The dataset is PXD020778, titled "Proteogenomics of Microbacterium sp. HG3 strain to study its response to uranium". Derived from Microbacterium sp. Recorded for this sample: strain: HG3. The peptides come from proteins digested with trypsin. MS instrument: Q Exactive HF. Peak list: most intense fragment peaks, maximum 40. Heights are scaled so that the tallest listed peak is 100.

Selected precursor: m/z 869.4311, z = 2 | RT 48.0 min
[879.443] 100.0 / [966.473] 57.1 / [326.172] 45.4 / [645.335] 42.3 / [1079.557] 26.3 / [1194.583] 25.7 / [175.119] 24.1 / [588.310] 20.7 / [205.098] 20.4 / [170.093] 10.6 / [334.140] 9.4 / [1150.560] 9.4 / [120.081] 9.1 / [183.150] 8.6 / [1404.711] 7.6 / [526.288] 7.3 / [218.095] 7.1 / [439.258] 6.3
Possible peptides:
1) FGEPLDLSPHGPATSGR - probable
2) FGEPIDLSPHGPATSGR - outside chance
Leucine and isoleucine cannot be told apart here.
Elemental formula: C76H116N22O25
Theoretical neutral mass: 1736.8482 Da
Explained intensity: 94%
Bond coverage: 9 of 16
Observed mass: 1736.848 Da
Ions assigned (first sequence): 175.119 = y1 | 588.310 = y6 | 645.335 = y7 | 879.443 = y9 | 966.473 = y10 | 1079.557 = y11 | 1194.583 = y12 | 1404.711 = y14 | 205.098 = b2 | 334.140 = b3 | 1150.560 = b11 | 326.172 = int(PLD) | 439.258 = int(PLDL) | 526.288 = int(PLDLS) | 120.081 = F immonium